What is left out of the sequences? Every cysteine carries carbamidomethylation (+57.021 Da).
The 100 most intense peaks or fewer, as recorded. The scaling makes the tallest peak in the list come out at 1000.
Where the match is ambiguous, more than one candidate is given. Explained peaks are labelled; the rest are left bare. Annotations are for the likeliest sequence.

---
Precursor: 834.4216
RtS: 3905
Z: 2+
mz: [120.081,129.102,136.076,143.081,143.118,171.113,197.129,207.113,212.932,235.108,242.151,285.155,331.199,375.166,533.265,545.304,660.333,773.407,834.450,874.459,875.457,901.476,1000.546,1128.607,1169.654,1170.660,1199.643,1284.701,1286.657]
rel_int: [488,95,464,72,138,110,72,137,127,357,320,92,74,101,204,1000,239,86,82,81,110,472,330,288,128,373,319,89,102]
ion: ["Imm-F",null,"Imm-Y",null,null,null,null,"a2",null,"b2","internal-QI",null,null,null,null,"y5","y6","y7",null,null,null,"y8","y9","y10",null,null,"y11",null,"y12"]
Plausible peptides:
#1 YAFSAQVQIDPTATR 0.99
PTMs: none | Monoisotopic mass: 1666.8315 Da | Precursor mass error: -1.7 ppm | Explained intensity: 70% | Backbone bonds with an ion: 9 of 14 | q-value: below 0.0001 | Order not shown by the fragments: Y1-A2, P11-R15

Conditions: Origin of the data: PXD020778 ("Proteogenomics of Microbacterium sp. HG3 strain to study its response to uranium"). Sample origin: Microbacterium sp. Sample conditions: strain: HG3. The peptides come from proteins digested with trypsin. The mass spectrometer used for acquisition was Q Exactive HF.